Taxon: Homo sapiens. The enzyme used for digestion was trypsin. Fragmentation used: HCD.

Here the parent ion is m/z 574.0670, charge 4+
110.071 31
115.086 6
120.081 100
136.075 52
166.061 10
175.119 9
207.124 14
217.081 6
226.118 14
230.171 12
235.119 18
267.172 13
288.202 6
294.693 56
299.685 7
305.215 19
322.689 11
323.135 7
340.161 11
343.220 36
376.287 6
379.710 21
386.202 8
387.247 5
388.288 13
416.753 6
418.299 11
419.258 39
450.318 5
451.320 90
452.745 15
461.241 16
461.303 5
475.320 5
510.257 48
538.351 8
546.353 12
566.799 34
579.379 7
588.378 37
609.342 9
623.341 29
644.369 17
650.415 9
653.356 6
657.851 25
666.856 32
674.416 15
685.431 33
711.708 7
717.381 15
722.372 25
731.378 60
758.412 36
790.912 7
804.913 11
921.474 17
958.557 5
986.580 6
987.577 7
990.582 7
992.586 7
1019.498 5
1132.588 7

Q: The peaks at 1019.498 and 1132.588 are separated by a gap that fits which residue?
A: Observed difference: 113.090. Matching residue: leucine or isoleucine (L/I). Residue mass: 113.084.

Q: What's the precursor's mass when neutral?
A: 2292.239 Da = 4 × (m/z − 1.00728).

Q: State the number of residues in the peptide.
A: 14 residues in total.

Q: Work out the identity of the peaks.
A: y1 +K[TMTpro] = 451.320, y2 +H = 588.378, y2²⁺ = 294.693, y3 +P = 685.431, y3²⁺ = 343.220, y4²⁺ +F = 416.753, b5²⁺ = 452.745, b6 +D = 1019.498, b6²⁺ = 510.257, b7 +L = 1132.588, b7²⁺ = 566.799, b8²⁺ +I = 623.341, b9²⁺ +S = 666.856, b10²⁺ +E = 731.378, b11²⁺ +F = 804.913, b9-H2O²⁺ = 657.851, b10-H2O²⁺ = 722.372, int(PH-CO) = 207.124, int(SE) = 217.081, int(PH) = 235.119, imm(H) = 110.071, imm(F) = 120.081, tag ion = 305.215

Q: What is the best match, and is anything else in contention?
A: [TMTpro]-DRVNDDLISEFPHK[TMTpro]
Confidence: 99%
Lower-ranked matches: none

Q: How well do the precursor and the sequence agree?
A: The calculated m/z equals 574.0663; accordingly, the error equals +1.3 ppm.